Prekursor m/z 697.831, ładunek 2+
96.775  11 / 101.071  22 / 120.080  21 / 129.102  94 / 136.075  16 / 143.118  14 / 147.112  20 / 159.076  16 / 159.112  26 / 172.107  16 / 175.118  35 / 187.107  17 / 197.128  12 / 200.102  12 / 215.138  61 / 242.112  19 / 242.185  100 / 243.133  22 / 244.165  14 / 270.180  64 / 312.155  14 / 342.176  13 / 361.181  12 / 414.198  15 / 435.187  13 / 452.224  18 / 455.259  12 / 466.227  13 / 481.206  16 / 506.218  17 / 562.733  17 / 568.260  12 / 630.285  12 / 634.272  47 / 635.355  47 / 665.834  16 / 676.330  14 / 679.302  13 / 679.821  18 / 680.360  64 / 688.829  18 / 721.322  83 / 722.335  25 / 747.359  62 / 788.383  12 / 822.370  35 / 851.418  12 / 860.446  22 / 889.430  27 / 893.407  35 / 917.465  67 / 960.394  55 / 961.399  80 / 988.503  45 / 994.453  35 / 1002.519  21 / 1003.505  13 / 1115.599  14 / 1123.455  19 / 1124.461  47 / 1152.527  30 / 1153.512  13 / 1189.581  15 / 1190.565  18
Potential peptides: {"EISATATPGDGGYR": "high, 99%"}
Molecular formula: C58H91N17O23; Theoretical neutral mass: 1393.6474 Da; Precursor neutral mass: 1393.647 Da; Order taken from the database: E1-I2, S3-A4, P8-D10, G11-Y13
Peaks accounted for: 175.118 y(1)+ | 452.224 y(4)+ | 721.322 y(7)+ | 822.370 y(8)+ | 893.407 y(9)+ | 994.453 y(10)+ | 1152.527 y(12)+ | 243.133 b(2)+ | 312.155 b(3)-H2O+ | 215.138 a(2)+ | 688.829 precursor-H2O++ | 136.075 immonium Y

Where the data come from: Recorded for this sample: organism: Synechococcus; treatment: cyanophage infection. The proteins had been digested by trypsin. Tandem mass spectra were obtained on Q Exactive by means of HCD fragmentation.